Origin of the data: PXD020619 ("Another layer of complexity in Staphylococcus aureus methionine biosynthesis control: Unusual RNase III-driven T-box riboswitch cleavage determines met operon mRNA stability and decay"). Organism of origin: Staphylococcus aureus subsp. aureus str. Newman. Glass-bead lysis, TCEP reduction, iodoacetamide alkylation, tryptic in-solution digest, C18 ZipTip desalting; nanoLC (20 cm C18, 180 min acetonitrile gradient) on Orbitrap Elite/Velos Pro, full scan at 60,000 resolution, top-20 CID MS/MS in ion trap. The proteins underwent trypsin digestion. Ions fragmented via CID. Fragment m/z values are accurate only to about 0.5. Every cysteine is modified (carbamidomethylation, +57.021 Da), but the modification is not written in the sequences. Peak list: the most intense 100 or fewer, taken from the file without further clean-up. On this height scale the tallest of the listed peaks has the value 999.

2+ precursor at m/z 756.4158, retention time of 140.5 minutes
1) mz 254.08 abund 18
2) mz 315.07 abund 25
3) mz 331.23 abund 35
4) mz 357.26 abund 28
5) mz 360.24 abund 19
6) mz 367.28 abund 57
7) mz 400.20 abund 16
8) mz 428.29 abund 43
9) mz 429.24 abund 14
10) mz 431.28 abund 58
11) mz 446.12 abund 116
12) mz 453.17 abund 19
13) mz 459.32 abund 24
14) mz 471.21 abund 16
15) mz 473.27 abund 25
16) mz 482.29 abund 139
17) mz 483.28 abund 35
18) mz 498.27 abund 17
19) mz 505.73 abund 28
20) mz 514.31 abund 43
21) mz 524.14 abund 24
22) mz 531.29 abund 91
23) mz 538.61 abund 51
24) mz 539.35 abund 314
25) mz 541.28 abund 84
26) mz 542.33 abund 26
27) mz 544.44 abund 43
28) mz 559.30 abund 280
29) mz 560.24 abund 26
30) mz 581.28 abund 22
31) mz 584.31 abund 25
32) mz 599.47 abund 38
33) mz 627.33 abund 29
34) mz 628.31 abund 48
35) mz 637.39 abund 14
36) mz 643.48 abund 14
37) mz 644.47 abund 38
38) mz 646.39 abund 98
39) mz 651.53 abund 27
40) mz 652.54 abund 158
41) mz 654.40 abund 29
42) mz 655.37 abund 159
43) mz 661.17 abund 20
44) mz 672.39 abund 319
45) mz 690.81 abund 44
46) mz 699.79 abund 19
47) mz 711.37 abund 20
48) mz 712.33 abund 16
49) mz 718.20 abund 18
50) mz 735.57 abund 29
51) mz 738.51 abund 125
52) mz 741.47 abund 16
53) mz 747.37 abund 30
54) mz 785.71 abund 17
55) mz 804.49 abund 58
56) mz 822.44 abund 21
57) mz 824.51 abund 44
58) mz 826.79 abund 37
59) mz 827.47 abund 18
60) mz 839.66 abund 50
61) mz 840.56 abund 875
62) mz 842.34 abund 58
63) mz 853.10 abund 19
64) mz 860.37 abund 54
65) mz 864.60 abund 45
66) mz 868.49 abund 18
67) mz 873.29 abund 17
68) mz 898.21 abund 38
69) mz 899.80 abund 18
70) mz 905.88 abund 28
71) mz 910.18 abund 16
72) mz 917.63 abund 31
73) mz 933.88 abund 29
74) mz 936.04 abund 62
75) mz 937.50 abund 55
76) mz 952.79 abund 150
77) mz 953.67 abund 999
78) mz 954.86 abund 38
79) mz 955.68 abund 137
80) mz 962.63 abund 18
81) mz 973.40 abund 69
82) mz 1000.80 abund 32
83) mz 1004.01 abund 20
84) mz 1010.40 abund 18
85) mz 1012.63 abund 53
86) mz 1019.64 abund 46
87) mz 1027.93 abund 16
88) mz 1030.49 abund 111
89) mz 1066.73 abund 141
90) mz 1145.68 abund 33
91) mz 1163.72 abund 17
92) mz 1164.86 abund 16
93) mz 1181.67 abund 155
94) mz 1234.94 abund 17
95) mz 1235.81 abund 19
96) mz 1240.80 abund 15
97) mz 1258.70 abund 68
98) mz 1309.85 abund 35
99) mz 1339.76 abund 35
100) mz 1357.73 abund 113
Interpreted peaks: y3+ +LVK[+8.0142] = 367.28, y4+ +D = 482.29, y5+ +G = 539.35, y6+ +I = 652.54, y8+ +ST = 840.56, y9+ +I = 953.67, y10+ +I = 1066.73, y11+ +D = 1181.67, y12+ +Q = 1309.85, b3+ +MAQ = 331.23, b4+ +D = 446.12, b5+ +I = 559.30, b6+ +I = 672.39, b8+ +ST = 860.37, b9+ +I = 973.40, b10+ +G = 1030.49, b11+ +D = 1145.68, b12+ +L = 1258.70, b13+ +V = 1357.73, y7-H2O+ = 735.57, y8-H2O+ = 822.44, y12-H2O++ = 646.39, b4-H2O+ = 428.29, b5-H2O+ = 541.28, b6-H2O+ = 654.40, b6-NH3+ = 655.37, b10-H2O+ = 1012.63, b13-H2O+ = 1339.76, a5+ = 531.29, a6+ = 644.47, y4+ iso1 = 483.28, b5+ iso1 = 560.24, y9+ iso1 = 954.86
Interpretation: MAQDIISTIGDLVK[+8.0142]
How sure: almost certain, 99%
Molecular formula: C59[13C]6H114N14[15N]2O22S
Monoisotopic mass: 1510.8156 Da
Error: +0.9 ppm
Bond coverage: 11 of 13
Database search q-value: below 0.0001
Residues the ladder does not order: M1-A2, S7-T8